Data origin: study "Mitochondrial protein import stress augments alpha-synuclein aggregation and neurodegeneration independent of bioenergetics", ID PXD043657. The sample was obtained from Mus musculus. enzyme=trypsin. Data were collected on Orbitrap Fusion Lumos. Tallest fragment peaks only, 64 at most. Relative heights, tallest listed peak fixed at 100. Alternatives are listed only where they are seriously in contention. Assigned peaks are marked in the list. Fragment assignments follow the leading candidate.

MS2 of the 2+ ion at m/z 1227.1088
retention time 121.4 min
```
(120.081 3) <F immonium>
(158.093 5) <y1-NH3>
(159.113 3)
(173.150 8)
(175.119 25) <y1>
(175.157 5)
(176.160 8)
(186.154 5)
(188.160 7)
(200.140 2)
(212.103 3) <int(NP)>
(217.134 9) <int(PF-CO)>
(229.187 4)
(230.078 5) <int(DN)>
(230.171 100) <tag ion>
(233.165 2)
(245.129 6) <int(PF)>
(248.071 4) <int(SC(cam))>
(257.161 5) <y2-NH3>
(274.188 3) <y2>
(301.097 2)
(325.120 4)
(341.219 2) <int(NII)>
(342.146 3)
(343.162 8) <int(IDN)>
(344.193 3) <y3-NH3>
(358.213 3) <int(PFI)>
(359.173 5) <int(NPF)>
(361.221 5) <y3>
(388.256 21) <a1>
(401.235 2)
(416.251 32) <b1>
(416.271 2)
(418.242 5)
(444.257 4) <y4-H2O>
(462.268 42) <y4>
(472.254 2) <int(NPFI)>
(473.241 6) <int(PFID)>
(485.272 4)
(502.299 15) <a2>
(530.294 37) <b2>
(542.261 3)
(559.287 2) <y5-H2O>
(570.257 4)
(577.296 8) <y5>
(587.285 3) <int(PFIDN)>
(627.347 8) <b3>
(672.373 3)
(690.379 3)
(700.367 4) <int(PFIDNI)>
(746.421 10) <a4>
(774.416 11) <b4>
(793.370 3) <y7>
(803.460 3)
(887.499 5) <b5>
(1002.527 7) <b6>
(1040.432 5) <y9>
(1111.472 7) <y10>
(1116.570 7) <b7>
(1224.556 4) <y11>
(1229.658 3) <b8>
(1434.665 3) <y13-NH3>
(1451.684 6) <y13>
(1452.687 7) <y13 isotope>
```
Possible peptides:
  (tmt)-WNPFIDNIIASC(cam)SEDTSVR: 99%
Formula: C104[13C]4H166N27[15N]O35S | Theoretical neutral mass: 2452.1896 Da | Precursor mass error: +5.5 ppm | Cleavages seen: 16 of 18 | Protein: Coronin-2B (Coro2b, Q8BH44) | Organism: Mus musculus